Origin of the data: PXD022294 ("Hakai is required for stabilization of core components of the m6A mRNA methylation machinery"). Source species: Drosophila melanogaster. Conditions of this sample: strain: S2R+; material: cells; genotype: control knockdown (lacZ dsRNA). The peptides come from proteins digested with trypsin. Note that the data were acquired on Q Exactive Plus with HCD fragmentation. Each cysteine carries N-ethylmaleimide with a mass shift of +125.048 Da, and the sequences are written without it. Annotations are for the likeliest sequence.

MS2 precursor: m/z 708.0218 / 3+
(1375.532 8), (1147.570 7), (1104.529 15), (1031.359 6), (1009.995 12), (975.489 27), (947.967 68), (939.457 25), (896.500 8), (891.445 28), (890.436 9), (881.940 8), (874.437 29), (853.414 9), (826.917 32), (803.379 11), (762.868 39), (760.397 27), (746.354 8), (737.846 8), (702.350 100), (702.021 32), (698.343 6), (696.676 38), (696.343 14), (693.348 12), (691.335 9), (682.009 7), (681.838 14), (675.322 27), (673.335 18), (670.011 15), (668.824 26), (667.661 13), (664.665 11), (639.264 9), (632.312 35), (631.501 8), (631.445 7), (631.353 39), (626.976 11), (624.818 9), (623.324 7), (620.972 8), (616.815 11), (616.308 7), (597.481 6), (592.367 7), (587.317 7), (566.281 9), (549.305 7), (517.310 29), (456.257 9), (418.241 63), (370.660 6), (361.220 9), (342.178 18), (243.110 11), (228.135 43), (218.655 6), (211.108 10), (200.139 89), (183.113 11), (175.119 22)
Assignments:
* 702.350 = parent-NH3 3+
* 200.139 = a2
* 947.967 = y16 2+
* 418.241 = y4
* 228.135 = b2
* 762.868 = y13 2+
* 631.353 = y6
* 632.312 = y16 3+
* 826.917 = y14 2+
* 702.021 = parent-H2O 3+
* 874.437 = y8
* 517.310 = y5
* 760.397 = y7
* 975.489 = y9
* 939.457 = y16-NH3 2+
* 175.119 = y1
* 342.178 = b3
* 670.011 = y17 3+
* 1104.529 = y10
* 681.838 = b11 2+
* 803.379 = b13 2+
* 616.815 = y11 2+
* 243.110 = int. NQ
* 211.108 = b2-NH3
* 361.220 = y3
* 624.818 = b10 2+
* 890.436 = b7
* 881.940 = y15-H2O 2+
* 746.354 = b12 2+
* 737.846 = b12-NH3 2+
* 1147.570 = b9
* 616.308 = b10-NH3 2+
* 549.305 = int. KYEK
Suggested sequence: NLNQKYEKETNENVGSVR (0.99)
Molecular formula: C88H144N28O33
Error: -0.7 ppm
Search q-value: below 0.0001
Precursor neutral mass: 2121.044 Da
Residues the ladder does not order: Y6-E7, S16-V17